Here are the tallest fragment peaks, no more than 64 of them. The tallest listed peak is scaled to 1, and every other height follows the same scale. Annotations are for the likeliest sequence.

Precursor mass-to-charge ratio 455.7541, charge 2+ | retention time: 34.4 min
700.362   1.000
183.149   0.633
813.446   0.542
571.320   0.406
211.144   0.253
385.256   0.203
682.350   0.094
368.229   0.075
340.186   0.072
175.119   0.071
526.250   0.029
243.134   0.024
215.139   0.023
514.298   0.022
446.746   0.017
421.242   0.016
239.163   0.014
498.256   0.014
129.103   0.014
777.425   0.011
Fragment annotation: 175.119 -> y1 | 183.149 -> a2 | 211.144 -> b2 | 215.139 -> internal-LE-CO | 243.134 -> internal-LE | 340.186 -> b3 | 368.229 -> y3-NH3 | 385.256 -> y3 | 446.746 -> parent-H2O 2+ | 498.256 -> a5 | 514.298 -> y4 | 526.250 -> b5 | 571.320 -> y5 | 682.350 -> y6-H2O | 700.362 -> y6 | 813.446 -> y7
Candidate sequences: {"PLEGQ(deam)PLR": "confident"}
PTMs: deamidation on Q5
Mass error: +1.8 ppm
Bonds covered: 6 of 7
Protein: Putative uncharacterized protein LINC02875 (LINC02875, Q86X59)
Observed mass: 909.494 Da

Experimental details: Sample from Homo sapiens. Peptides were produced with trypsin as the protease. Fragment ions were generated by HCD.